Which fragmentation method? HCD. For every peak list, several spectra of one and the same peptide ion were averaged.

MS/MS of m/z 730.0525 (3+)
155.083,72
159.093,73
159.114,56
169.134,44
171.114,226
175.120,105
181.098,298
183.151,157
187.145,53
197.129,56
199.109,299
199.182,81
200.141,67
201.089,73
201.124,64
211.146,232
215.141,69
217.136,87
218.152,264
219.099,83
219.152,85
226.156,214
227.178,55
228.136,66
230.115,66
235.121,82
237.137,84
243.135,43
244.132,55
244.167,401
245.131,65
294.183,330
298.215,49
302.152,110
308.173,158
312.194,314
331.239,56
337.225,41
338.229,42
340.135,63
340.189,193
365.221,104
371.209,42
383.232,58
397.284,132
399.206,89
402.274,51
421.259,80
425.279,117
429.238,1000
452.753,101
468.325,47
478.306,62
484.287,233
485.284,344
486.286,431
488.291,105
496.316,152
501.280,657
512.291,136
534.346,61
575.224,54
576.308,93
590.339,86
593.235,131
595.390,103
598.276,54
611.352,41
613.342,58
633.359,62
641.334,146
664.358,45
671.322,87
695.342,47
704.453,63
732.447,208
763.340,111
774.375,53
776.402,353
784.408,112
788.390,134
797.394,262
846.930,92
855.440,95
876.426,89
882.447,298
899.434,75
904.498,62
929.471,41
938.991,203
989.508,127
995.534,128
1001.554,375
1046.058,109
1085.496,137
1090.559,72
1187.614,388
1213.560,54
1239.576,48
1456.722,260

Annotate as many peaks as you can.
218.152 y2 +AK
331.239 y3 +I
402.274 y4 +A
590.339 y6 +GM
776.402 y8 +GE
904.498 y9 +K
452.753 y9++
1001.554 y10 +P
501.280 y10++
1456.722 y14
797.394 y15++ +H
846.930 y16++ +V
882.447 y17++ +A
938.991 y18++ +I
995.534 y19++ +L
1046.058 y20++ +T
199.109 b2 +PT
312.194 b3 +L
425.279 b4 +I
496.316 b5 +A
595.390 b6 +V
732.447 b7 +H
1187.614 b11
929.471 b18++
200.141 y2-H2O
201.124 y2-NH3
788.390 y15-H2O++
181.098 b2-H2O
294.183 b3-H2O
478.306 b5-H2O
171.114 a2
397.284 a4
468.325 a5
704.453 a7
187.145 internal TL-CO
197.129 internal TL-H2O
199.182 internal LI-CO
215.141 internal TL
226.156 internal PK
227.178 internal LI
235.121 internal HP
237.137 internal VH
298.215 internal LIA
308.173 internal AVH
421.259 internal IAVH
219.152 y2 iso1

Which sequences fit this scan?
PTLIAVHPENDPKGEGMAIAK - almost certain

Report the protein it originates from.
Ketol-acid reductoisomerase (NADP(+)) (ilvC, P05793), residues 172 to 192.